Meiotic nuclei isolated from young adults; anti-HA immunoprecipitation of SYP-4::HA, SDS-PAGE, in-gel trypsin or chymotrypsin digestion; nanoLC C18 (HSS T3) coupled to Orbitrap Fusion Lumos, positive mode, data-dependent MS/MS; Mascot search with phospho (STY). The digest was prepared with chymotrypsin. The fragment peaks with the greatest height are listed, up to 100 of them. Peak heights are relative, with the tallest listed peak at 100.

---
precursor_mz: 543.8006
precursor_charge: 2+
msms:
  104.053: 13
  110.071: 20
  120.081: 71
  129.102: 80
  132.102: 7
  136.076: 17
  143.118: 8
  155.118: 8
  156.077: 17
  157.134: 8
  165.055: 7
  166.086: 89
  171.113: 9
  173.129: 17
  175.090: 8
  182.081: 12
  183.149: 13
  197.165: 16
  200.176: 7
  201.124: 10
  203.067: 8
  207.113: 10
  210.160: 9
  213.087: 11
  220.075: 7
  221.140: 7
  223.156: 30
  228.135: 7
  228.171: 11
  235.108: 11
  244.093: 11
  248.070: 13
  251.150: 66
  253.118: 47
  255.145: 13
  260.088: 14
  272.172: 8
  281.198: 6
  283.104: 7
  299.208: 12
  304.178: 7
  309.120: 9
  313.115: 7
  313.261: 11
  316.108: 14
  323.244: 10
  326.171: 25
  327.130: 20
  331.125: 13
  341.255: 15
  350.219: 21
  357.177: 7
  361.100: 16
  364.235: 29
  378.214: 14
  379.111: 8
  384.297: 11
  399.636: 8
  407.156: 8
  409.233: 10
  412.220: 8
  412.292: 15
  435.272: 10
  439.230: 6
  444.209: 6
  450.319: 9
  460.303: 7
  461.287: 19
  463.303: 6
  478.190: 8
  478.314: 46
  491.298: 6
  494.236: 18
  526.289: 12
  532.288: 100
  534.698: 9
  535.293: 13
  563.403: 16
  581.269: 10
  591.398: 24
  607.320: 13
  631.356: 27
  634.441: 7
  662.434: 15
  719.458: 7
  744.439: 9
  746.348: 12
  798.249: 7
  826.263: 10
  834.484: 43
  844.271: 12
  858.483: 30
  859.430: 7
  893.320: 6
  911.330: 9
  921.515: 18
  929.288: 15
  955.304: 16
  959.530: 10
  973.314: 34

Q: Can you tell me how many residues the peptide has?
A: It has 10 residues.

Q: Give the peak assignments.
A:
166.086	y1
253.118	y2
746.348	y7
859.430	y8
228.171	b2
341.255	b3
478.314	b4
591.398	b5
662.434	b6
719.458	b7
834.484	b8
921.515	b9
235.108	y2-H2O
407.156	y4-H2O
478.190	y5-H2O
210.160	b2-H2O
323.244	b3-H2O
460.303	b4-H2O
461.287	b4-NH3
409.233	b8-NH3²⁺
200.176	a2
313.261	a3
450.319	a4
563.403	a5
634.441	a6
535.293	prec-NH3²⁺
244.093	internal AGD
260.088	internal GDS
331.125	internal AGDS
350.219	internal VIH
357.177	internal IAGD
364.235	internal IHI
435.272	internal IHIA
463.303	internal VIHI
110.071	imm. H
120.081	imm. F

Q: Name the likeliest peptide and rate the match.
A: KVIHIAGDSF, high, 99%

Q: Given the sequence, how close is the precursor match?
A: m/z calculated: 543.8007. Resulting error: -0.3 ppm.

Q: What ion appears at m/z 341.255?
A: The ion b3 accounts for m/z 341.255: the first 3 residues (KVI), charge 1+.

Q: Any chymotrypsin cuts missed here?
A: No missed cleavages.